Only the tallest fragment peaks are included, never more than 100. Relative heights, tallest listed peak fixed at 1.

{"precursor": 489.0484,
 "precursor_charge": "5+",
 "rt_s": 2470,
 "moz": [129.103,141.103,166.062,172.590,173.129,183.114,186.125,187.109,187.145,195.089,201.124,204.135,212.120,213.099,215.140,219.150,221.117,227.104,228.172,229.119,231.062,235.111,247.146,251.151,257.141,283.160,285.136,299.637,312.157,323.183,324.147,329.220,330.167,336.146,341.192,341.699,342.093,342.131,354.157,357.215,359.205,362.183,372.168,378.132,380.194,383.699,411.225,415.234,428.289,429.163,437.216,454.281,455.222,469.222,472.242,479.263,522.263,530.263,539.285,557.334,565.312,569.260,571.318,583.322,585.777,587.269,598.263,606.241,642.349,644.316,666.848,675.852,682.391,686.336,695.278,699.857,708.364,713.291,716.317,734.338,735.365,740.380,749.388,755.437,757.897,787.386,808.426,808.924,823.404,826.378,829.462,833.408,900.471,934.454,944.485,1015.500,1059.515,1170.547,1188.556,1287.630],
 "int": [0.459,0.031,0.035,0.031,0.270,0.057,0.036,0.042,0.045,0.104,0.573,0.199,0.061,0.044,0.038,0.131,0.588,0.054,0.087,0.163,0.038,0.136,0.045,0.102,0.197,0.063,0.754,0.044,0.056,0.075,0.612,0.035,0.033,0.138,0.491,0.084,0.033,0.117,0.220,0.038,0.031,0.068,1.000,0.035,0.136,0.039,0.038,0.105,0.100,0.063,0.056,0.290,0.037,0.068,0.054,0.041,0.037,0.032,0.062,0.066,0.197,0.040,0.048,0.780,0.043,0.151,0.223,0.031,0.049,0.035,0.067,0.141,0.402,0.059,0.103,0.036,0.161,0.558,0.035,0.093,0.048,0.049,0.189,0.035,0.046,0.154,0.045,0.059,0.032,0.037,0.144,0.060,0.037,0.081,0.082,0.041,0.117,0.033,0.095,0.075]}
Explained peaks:
- 204.135: y2 +GK
- 341.192: y3 +H
- 454.281: y4 +I
- 583.322: y5 +E
- 682.391: y6 +V
- 341.699: y6(2+)
- 829.462: y7 +F
- 415.234: y7(2+)
- 944.485: y8 +D
- 1059.515: y9 +D
- 530.263: y9(2+)
- 1188.556: y10 +Q[Deamidated]
- 1287.630: y11 +V
- 644.316: y11(2+)
- 708.364: y12(2+) +K
- 757.897: y13(2+) +V
- 808.426: y14(2+) +T
- 539.285: y14(3+)
- 285.136: b2 +HF
- 372.168: b3 +S
- 469.222: b4 +P
- 235.111: b4(2+)
- 598.263: b5 +E
- 299.637: b5(2+)
- 713.291: b6 +D
- 826.378: b7 +L
- 129.103: y1-18
- 186.125: y2-18
- 187.109: y2-17
- 323.183: y3-18
- 565.312: y5-18
- 283.160: y5-18(2+)
- 1170.547: y10-18
- 585.777: y10-18(2+)
- 699.857: y12-17(2+)
- 749.388: y13-17(2+)
- 354.157: b3-18
- 695.278: b6-18
- 257.141: a2
- 173.129: internal TV-28
- 183.114: internal TV-18
- 187.145: internal LT-28
- 195.089: internal HG
- 201.124: internal TV
- 215.140: internal LT
- 219.150: internal FV-28
- 227.104: internal PE
- 228.172: internal VK
- 229.119: internal DL
- 231.062: internal DD
- 247.146: internal FV
- 251.151: internal IH
- 312.157: internal DLT-18
- 329.220: internal TVK
- 330.167: internal DLT
- 342.131: internal PED
- 357.215: internal KVQ[Deamidated]
- 362.183: internal EIH-18
- 378.132: internal DDF
- 380.194: internal EIH
- 428.289: internal TVKV
- 429.163: internal SPED
- 437.216: internal EIHG
- 472.242: internal KVQ[Deamidated]D
- 479.263: internal VEIH
- 808.924: y14(2+)+i
Proposed peptide: HFSPEDLTVKVQ[Deamidated]DDFVEIHGK - confident, 99%
Monoisotopic mass: 2440.1911 Da; Intensity explained: 77%; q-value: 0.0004; Protein: Alpha-crystallin A chain (CRYAA, P02489); Species: Homo sapiens; Residues whose order the peaks leave open: H1-F2, G20-K21

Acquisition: The sample analysed here came from Homo sapiens. Sample conditions: material: lens fiber cells; extract: urea-insoluble fraction; lens region: inner nucleus. Digested with trypsin. Instrument used: Q Exactive. Fragmentation used: HCD.